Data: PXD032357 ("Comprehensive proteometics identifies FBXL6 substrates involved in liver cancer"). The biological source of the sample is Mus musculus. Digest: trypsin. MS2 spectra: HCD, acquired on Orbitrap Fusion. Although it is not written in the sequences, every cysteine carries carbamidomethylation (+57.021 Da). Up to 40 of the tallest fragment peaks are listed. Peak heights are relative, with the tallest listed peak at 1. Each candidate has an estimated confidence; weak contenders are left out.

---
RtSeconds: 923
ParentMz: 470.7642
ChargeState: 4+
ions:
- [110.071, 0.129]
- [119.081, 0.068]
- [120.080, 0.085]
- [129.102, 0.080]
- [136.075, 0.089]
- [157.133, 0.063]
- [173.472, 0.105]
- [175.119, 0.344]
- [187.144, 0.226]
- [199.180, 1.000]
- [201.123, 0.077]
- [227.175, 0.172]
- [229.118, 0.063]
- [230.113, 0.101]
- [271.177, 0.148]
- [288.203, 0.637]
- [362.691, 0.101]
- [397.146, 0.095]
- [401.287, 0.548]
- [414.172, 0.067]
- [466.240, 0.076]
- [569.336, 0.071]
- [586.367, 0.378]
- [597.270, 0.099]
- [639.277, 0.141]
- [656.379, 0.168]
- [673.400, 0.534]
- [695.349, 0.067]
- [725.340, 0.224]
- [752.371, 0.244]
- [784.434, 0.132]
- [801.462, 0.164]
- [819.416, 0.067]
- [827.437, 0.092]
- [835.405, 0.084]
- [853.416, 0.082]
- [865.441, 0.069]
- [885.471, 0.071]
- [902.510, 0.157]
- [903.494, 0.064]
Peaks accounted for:
* 175.12 = y1
* 288.20 = y2
* 401.29 = y3
* 586.37 = y5
* 673.40 = y6
* 801.46 = y7
* 902.51 = y8
* 827.44 = y14++
* 227.18 = b2
* 271.18 = y2-NH3
* 569.34 = y5-NH3
* 784.43 = y7-NH3
* 885.47 = y8-NH3
* 199.18 = a2
* 201.12 = int(ID-CO)
* 229.12 = int(ID)
* 230.11 = int(TQ)
* 397.15 = int(DGSH)
* 110.07 = Imm-H
Leading candidate: LIDGSHK[GG]ITQSNAILR - confident, 99%
Modifications: a diglycine remnant of ubiquitin on K7
Molecular formula: C80H138N26O26
Theoretical neutral mass: 1879.0276 Da
Precursor error: +0.1 ppm
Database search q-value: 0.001